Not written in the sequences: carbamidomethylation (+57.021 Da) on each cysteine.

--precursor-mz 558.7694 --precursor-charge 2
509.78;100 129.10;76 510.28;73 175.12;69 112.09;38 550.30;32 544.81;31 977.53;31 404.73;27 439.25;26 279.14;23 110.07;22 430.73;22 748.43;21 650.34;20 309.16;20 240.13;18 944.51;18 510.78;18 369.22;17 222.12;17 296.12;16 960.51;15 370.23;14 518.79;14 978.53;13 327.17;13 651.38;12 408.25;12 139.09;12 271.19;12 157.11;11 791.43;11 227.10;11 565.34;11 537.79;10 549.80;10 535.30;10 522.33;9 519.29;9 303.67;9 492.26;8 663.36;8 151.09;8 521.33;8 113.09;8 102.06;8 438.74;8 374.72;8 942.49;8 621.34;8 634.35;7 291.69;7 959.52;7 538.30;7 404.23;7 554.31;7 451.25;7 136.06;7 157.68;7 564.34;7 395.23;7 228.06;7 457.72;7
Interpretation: ARQPQS(+79.97)PPR
Confidence: very high, 99%
Modifications: phosphorylation on S6
Monoisotopic mass: 1115.5237 Da
Error: +0.5 ppm
Bonds covered: 2 of 8
Protein match: Pericentrin (PCNT, O95613)
Residues: 3237-3245
Taxon: Homo sapiens
Neutral mass: 1115.524 Da
Order taken from the database: A1-S6
Fragment ions:
y1-H2O 157.11
y1 175.12
y3 369.22
parent-H3PO4²⁺ 509.78
y4-NH3 519.29
parent-H2O²⁺ 549.80
b5-NH3 564.34
b6-H3PO4 650.34
y6-H3PO4 663.36
b6 748.43
y7-H3PO4 791.43
b8 942.49

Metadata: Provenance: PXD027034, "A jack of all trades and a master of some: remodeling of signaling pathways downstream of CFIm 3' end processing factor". The sample was sourced from Homo sapiens. Sample details: material: cultured cells (cell line). For these measurements the instrument was Q Exactive HF. Fragments were measured at unit resolution, so match them within 0.5 m/z.